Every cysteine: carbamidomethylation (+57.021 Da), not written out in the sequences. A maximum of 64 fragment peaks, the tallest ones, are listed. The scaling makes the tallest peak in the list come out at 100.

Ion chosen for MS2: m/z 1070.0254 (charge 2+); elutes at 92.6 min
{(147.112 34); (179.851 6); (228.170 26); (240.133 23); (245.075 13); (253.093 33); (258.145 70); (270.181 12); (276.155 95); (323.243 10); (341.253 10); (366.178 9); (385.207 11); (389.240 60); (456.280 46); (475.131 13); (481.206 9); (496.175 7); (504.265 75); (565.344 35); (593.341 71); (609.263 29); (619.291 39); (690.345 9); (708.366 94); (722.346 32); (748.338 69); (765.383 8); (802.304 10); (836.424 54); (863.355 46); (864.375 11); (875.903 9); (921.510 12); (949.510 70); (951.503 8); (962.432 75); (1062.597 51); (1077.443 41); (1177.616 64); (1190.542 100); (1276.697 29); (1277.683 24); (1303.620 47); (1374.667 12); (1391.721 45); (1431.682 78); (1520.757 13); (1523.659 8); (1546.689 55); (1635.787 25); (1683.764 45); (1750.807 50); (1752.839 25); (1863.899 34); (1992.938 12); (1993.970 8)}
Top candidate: VKLDHDGAILDVDEDDIEK
Match probability: 99%
Alternatives: nothing close
PTMs: none | Elemental formula: C91H147N23O36 | Calculated monoisotopic mass: 2138.0379 Da | Precursor mass error: -0.8 ppm | Intensity explained: 89% | Bond coverage: 17 of 18 | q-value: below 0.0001 | Species: Mus musculus
Fragment annotation:
| m/z | ion |
|---|---|
| 147.112 | y1 +K |
| 276.155 | y2 +E |
| 389.240 | y3 +I |
| 504.265 | y4 +D |
| 619.291 | y5 +D |
| 748.338 | y6 +E |
| 863.355 | y7 +D |
| 962.432 | y8 +V |
| 1077.443 | y9 +D |
| 1190.542 | y10 +L |
| 1303.620 | y11 +I |
| 1374.667 | y12 +A |
| 1431.682 | y13 +G |
| 1546.689 | y14 +D |
| 1683.764 | y15 +H |
| 228.170 | b2 +VK |
| 341.253 | b3 +L |
| 456.280 | b4 +D |
| 593.341 | b5 +H |
| 708.366 | b6 +D |
| 765.383 | b7 +G |
| 836.424 | b8 +A |
| 949.510 | b9 +I |
| 1062.597 | b10 +L |
| 1177.616 | b11 +D |
| 1276.697 | b12 +V |
| 1391.721 | b13 +D |
| 1520.757 | b14 +E |
| 1635.787 | b15 +D |
| 1750.807 | b16 +D |
| 875.903 | b16(2+) |
| 1863.899 | b17 +I |
| 1992.938 | b18 +E |
| 258.145 | y2-H2O |
| 323.243 | b3-H2O |
| 690.345 | b6-H2O |
| 565.344 | a5 |
| 921.510 | a9 |
| 245.075 | internal DE |
| 253.093 | internal DH |
| 366.178 | internal LDH |
| 475.131 | internal DEDD |
| 481.206 | internal LDHD |

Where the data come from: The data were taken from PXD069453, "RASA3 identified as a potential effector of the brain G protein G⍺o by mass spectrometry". Material from Mus musculus was analysed. Proteins were digested with trypsin. The data come from Q Exactive Plus.